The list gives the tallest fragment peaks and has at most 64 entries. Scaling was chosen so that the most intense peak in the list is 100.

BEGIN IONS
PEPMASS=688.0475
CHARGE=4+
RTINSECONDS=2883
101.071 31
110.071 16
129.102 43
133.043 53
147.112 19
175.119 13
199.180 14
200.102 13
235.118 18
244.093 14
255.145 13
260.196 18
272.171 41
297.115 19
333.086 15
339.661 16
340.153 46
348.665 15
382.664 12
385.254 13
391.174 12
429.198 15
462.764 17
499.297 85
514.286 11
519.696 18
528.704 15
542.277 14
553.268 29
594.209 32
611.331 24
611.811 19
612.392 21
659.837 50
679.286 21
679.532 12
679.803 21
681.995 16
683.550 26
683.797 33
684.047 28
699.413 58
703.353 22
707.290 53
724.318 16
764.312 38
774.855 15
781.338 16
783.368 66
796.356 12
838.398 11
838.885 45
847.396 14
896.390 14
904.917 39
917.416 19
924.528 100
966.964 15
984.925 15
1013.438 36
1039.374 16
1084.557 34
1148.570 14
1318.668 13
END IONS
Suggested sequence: QANHC[Carbamidomethyl]IGC[Carbamidomethyl]DQC[Carbamidomethyl]SPHC[Carbamidomethyl]PQSINIPR
P(correct): 99%
Other possibilities: -
Modifications: carbamidomethylation on C5, carbamidomethylation on C8, carbamidomethylation on C11 and carbamidomethylation on C15 | Formula: C109H173N39O37S4 | Precursor error: -4.7 ppm | Intensity explained: 73% | Cleavages seen: 15 of 22 | Neutral mass: 2748.161 Da | Order not shown by the fragments: Q1-A2, N3-I6, P13-H14, P16-Q17, S18-I19
Annotation: 175.119 y1 | 272.171 y2 | 385.254 y3 | 499.297 y4 | 699.413 y6 | 924.528 y8 | 462.764 y8^2 | 1084.557 y9 | 1318.668 y11 | 659.837 y11^2 | 703.353 y12^2 | 783.368 y13^2 | 847.396 y14^2 | 904.917 y15^2 | 984.925 y16^2 | 1013.438 y17^2 | 200.102 b2 | 724.318 b6 | 781.338 b7 | 391.174 b7^2 | 528.704 b9^2 | 255.145 y2-NH3 | 774.855 y13-NH3^2 | 838.398 y14-H2O^2 | 838.885 y14-NH3^2 | 896.390 y15-NH3^2 | 297.115 b3-NH3 | 594.209 b5-NH3 | 707.290 b6-NH3 | 764.312 b7-NH3 | 382.664 b7-NH3^2 | 1039.374 b9-NH3 | 519.696 b9-H2O^2 | 101.071 a1 | 683.550 precursor-H2O^4 | 683.797 precursor-NH3^4 | 235.118 int PH | 244.093 int DQ | 333.086 int GC[Carbamidomethyl]D | 110.071 immonium H | 133.043 immonium C(cam) | 684.047 precursor-NH3^4 iso1

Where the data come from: For digestion, trypsin was used. Acquired on Orbitrap Exploris 480 with HCD.